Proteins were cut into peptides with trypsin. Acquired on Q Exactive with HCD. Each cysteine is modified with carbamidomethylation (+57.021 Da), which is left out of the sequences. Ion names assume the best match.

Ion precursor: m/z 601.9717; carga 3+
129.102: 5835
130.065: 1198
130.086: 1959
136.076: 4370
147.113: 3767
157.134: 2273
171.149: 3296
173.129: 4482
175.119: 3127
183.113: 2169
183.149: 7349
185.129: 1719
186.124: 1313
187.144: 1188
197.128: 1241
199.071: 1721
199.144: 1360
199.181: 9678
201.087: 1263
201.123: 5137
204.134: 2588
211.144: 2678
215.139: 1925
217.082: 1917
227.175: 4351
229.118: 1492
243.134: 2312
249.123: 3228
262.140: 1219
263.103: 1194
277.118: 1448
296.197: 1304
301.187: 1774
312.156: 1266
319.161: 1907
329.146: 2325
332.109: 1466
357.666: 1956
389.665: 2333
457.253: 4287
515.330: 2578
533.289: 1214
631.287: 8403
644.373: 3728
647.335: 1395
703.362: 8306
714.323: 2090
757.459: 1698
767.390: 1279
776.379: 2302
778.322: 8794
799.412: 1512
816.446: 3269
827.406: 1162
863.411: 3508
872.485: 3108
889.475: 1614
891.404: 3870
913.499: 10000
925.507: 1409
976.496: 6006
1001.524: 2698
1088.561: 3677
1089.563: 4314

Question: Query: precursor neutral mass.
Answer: Result 1802.893 Da; calc: (m/z − 1.00728) × 3.

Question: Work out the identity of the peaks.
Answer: 147.113 -> y(1), 262.140 -> y(2), 703.362 -> y(6), 816.446 -> y(7), 913.499 -> y(8), 457.253 -> y(8)^2, 631.287 -> b(5), 778.322 -> b(6), 389.665 -> b(6)^2, 891.404 -> b(7), 129.102 -> y(1)-H2O, 130.086 -> y(1)-NH3, 714.323 -> b(6)-CH4SO, 827.406 -> b(7)-CH4SO, 863.411 -> a(7), 329.146 -> internal-AEQ

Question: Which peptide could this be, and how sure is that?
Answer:
1. MRVEDM(ox)LPIAEQLDK (confidence 98%)

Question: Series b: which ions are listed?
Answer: b5, b6 and b7.

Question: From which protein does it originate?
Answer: Oxaloacetate decarboxylase 2, subunit alpha (VSAL_I0639, B6EGA9), residues 24 to 38.